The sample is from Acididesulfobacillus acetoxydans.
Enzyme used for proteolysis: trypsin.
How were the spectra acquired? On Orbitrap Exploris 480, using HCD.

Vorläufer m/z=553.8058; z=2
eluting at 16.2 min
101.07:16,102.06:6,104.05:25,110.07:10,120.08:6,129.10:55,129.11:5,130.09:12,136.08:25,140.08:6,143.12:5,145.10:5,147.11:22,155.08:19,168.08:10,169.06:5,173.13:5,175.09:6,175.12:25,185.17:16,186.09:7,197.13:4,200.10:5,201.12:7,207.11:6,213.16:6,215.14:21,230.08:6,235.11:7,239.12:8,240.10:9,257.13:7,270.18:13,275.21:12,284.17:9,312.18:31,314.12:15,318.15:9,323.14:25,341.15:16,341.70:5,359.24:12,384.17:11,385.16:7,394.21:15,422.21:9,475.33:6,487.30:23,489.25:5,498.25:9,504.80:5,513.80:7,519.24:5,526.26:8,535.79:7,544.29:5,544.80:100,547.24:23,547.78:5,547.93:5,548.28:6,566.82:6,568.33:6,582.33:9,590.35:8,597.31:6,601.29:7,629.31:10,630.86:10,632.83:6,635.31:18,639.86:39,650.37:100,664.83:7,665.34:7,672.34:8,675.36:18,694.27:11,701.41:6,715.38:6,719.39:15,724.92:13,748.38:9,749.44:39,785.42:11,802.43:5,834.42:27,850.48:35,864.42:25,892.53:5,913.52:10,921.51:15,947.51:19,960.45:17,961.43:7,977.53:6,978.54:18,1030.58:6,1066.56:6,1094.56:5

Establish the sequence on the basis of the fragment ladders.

At charge 2+, a precursor m/z of 553.8058 gives a neutral mass of 1105.597 Da.

Beginning at water plus a proton (19.018), read the y ions from the C-terminus:
y1 175.12: +156.10 = R
y3 359.24: +184.12 = a mass that would fit A + L/I
y4 487.30: +128.06 = Q
y5 650.37: +163.07 = Y
y6 749.44: +99.07 = V
y7 850.48: +101.04 = T
y? 978.54: +128.06 = a mass that would fit Q, or A + G
Gap between the last y ion and the whole peptide (MH+): 128.06 = Q

In the b series, reading runs from the N-terminus and begins at a proton (1.007):
b2 186.09: +185.08 = a mass that would fit A + N, or G + Q
b3 257.13: +71.04 = A

The complement of y 978.54 lies 57.02 from b 186.09: G

So far the sequence reads QGATVYQ[184.12 Da]R, with masses in place of the unread parts.

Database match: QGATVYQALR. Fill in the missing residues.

184.12 Da is AL, whose residues add up to 184.121.
The peptide's calculated mass is 1105.588 Da.

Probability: 99%
Fragment assignments:
a1: 101.07
immonium R: 129.11
immonium Y: 136.08
b2-H2O: 168.08
b2-NH3: 169.06
y1: 175.12
b2: 186.09
b3-H2O: 239.12
b3-NH3: 240.10
b3: 257.13
b4-NH3: 341.15
y3: 359.24
y4: 487.30
p-H2O++: 544.80
y5: 650.37
y6: 749.44
y7: 850.48
y9: 978.54
Looks chimeric with: QAMAYM(+15.99)LDEDTVKK [z=3] - y1 147.11, b2 200.10, y2 275.21, y4 475.33, y5 590.35, y7 834.42, y8 947.51